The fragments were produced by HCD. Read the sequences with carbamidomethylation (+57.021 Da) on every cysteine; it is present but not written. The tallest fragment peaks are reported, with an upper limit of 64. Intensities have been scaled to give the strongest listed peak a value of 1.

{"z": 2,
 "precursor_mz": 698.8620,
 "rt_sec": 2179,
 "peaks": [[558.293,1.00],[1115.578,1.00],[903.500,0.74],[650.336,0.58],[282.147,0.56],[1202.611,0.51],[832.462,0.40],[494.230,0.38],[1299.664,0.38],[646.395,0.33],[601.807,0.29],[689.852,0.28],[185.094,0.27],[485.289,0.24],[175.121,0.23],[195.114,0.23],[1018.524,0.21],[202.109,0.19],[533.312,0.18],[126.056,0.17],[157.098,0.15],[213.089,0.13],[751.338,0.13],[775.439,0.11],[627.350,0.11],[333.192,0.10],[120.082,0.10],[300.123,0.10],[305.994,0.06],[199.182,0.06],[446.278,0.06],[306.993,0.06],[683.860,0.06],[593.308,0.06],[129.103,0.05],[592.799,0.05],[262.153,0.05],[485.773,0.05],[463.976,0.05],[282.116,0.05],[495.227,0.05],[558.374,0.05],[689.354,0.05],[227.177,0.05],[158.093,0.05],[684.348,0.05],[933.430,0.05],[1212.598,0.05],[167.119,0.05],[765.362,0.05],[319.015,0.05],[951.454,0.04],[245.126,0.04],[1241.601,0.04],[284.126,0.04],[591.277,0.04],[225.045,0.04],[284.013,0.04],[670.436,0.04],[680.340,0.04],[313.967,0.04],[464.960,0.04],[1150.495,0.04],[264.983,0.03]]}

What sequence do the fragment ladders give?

Given a precursor m/z of 698.8620 and a charge of 2+, the neutral mass equals 1395.709 Da.

From the C-terminus, the y series, with water plus one proton (19.018) as its origin:
y1 175.121: +156.103 = R
y2 262.153: +87.032 = S
y3 333.192: +71.039 = A
y4 446.278: +113.086 = L/I
y5 533.312: +87.034 = S
y6 646.395: +113.083 = L/I
y7 775.439: +129.044 = E
y8 832.462: +57.023 = G
y9 903.500: +71.038 = A
y10 1018.524: +115.024 = D
y11 1115.578: +97.054 = P
y12 1202.611: +87.033 = S
y13 1299.664: +97.053 = P
Gap between the last y ion and the whole peptide (MH+): 97.05 = P

b ladder (N-terminus first), start = proton (1.007):
b2 195.114: +194.107 = maybe P + P
b3 282.147: +87.033 = S
b5 494.230: +212.083 = a gap that could be D + P
b? 751.338: +257.108 = a gap that could be A + W, or E + Q
b? 951.454: +200.116 = a gap that could be L/I + S, or T + V

The matching sequence is PPSPDAGELSLASR, which has a calculated mass of 1395.699 Da. Telling L from I takes more than these masses.

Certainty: 0.99
Peak identities: {"y11^2+": 558.293, "y11": 1115.578, "y9": 903.500, "y13^2+": 650.336, "b3": 282.147, "y12": 1202.611, "y8": 832.462, "b5": 494.230, "y13": 1299.664, "y6": 646.395, "y12^2+": 601.807, "precursor-H2O^2+": 689.852, "int PS": 185.094, "y1": 175.121, "b2": 195.114, "y10": 1018.524, "y5": 533.312, "int PS-CO": 157.098, "int PD": 213.089, "b8": 751.338, "y7": 775.439, "y3": 333.192, "int SPD": 300.123, "y4": 446.278, "y12-H2O^2+": 592.799, "y2": 262.153, "y1-NH3": 158.093, "a2": 167.119, "b10": 951.454, "y2-NH3": 245.126, "int PDA": 284.126}